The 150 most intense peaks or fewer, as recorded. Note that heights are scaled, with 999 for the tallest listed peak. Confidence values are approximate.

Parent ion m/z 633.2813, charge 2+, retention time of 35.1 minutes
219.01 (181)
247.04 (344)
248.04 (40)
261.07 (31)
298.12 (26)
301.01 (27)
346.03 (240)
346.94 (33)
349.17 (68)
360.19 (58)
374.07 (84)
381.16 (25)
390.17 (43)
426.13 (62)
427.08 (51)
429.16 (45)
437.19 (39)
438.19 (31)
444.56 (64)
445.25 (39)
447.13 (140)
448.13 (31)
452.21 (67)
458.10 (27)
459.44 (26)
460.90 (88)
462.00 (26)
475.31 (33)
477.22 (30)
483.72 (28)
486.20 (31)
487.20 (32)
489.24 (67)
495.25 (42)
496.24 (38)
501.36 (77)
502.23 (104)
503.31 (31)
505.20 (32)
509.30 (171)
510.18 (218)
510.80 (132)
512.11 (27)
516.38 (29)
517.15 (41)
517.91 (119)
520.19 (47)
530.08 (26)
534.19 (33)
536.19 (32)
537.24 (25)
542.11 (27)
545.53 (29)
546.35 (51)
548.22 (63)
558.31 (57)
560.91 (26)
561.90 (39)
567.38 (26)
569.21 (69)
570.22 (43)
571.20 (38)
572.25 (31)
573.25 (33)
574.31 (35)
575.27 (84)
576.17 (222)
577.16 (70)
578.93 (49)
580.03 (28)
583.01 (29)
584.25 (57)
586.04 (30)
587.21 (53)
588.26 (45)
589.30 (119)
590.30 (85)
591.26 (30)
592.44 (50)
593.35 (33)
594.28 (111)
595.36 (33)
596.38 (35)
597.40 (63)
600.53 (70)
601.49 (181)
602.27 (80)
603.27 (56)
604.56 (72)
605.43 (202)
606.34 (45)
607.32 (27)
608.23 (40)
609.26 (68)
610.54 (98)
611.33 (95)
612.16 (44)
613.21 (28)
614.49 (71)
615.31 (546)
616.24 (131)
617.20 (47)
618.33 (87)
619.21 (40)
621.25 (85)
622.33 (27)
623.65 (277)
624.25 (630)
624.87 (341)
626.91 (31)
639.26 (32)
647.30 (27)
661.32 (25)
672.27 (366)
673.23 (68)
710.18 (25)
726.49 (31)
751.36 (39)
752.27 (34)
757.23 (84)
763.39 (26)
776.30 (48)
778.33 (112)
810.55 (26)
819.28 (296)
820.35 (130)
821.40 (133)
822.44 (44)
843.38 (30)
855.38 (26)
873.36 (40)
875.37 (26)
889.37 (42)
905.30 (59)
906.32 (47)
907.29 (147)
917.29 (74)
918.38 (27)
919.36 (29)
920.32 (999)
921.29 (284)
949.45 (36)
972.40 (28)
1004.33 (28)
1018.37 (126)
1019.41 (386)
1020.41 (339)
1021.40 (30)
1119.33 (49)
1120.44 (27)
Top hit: DMVTFYC[Carbamidomethyl]TTK [secure]
Modifications: carbamidomethylation on C7
Molecular formula: C55H84N12O18S2
Precursor error: +1.0 ppm
Bond coverage: 8 of 9
Order not shown by the fragments: D1-M2
Peak identities:
219.01: a2
247.04: b2
346.03: b3
349.17: y3
429.16: b4-H2O
447.13: b4
448.13: b4 isotope
460.90: y7 2+
509.30: y4
510.18: y8 2+
576.17: b5-H2O
577.16: b5-H2O isotope
594.28: b5
595.36: b5 isotope
624.25: prec-H2O 2+
672.27: y5
673.23: y5 isotope
757.23: b6
819.28: y6
820.35: y6 isotope
917.29: b7
918.38: b7 isotope
920.32: y7
921.29: y7 isotope
1018.37: b8
1019.41: y8
1119.33: b9
1120.44: b9 isotope

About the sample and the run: MS instrument: Orbitrap Fusion ETD | fragmentation: CID. Fragment m/z values are accurate only to about 0.5. Material: synthetic peptides.